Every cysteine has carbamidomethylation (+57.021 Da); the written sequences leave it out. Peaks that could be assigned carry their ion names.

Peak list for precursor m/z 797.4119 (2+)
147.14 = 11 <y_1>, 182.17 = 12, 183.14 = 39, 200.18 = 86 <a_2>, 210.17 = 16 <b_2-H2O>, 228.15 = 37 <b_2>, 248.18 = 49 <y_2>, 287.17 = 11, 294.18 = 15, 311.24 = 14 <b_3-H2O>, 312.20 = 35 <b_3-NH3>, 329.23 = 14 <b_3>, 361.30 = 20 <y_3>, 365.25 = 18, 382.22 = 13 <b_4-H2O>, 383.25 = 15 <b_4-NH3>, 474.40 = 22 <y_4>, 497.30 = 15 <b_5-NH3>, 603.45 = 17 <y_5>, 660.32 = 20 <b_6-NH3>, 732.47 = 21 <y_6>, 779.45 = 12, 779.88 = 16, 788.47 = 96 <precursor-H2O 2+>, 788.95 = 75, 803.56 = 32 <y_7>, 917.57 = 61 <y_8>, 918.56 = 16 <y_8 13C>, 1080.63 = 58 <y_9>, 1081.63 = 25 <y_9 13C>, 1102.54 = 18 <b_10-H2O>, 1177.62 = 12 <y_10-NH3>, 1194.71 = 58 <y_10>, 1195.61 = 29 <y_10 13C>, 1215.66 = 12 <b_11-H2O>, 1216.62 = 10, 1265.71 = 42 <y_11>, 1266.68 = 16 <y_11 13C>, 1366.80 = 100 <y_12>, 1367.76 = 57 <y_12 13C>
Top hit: QVTANYNAEELITK [0.99]
Modifications: none
Molecular formula: C69H112N18O25
Bond coverage: 12 of 13
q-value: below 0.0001
Source protein: Band 7 protein (Nmar_0825, A9A5L0)
Protein's organism: Nitrosopumilus maritimus

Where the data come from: The sample was sourced from Nitrosopumilus maritimus SCM1. Sample conditions: strain: SCM1; material: whole cells; medium: trace metal clean medium with 1 mM ammonia. The proteins underwent trypsin digestion. Spectrometer: Orbitrap Fusion. Fragment tolerance: 0.5 m/z.